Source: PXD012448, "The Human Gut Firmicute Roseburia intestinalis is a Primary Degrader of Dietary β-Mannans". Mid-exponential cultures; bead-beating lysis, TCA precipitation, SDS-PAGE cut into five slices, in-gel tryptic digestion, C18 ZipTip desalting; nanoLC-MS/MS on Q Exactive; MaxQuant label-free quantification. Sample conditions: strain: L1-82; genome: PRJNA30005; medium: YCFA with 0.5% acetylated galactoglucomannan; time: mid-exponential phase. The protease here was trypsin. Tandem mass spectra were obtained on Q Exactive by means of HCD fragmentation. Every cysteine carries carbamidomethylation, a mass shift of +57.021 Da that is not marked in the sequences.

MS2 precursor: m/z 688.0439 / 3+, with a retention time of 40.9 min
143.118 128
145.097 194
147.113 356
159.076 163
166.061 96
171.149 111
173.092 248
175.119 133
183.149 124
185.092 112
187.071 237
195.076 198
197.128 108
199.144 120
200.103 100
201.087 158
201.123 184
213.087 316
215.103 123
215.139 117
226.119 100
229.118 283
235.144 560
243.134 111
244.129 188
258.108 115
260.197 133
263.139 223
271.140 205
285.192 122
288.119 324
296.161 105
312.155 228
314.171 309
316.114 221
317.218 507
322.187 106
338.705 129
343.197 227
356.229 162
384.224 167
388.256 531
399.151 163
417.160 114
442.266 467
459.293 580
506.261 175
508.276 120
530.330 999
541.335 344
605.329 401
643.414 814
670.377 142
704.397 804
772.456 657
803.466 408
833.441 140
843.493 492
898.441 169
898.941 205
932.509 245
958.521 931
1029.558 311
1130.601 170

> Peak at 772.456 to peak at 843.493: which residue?
The two peaks differ by 71.037; this matches alanine (A), residue mass 71.037.

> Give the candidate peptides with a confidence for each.
YVKDVVVETADAEIAAAGIK (99%)

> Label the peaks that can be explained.
y1 147.113, y2 260.197, y3 317.218, y4 388.256, y5 459.293, y6 530.330, y7 643.414, y8 772.456, y9 843.493, y10 958.521, y11 1029.558, y12 1130.601, b2 263.139, b4 506.261, b5 605.329, b6 704.397, b7 803.466, b8 932.509, y5-NH3 442.266, b9-H2O^2 508.276, a2 235.144, internal TA-CO 145.097, internal AD-CO 159.076, internal VV-CO 171.149, internal TA 173.092, internal AD 187.071, internal VV 199.144, internal AAG 200.103, internal AE 201.087, internal VE-CO 201.123, internal DV 215.103, internal EI-CO 215.139, internal VE 229.118, internal EI 243.134, internal KD 244.129, internal ADA 258.108, internal AAAG 271.140, internal TAD 288.119, internal DVV 314.171, internal DAE 316.114, internal VKD 343.197, internal ETAD 417.160

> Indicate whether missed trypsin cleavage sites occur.
1, C-terminal to K3.

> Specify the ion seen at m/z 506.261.
m/z: 506.261 | Ion: b4 | Description: the first 4 residues (YVKD), charge 1+

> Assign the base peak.
m/z 530.330 corresponds to y6, i.e. the last 6 residues (AAAGIK), charge 1+.

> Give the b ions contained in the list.
b2, b4, b5, b6, b7 and b8.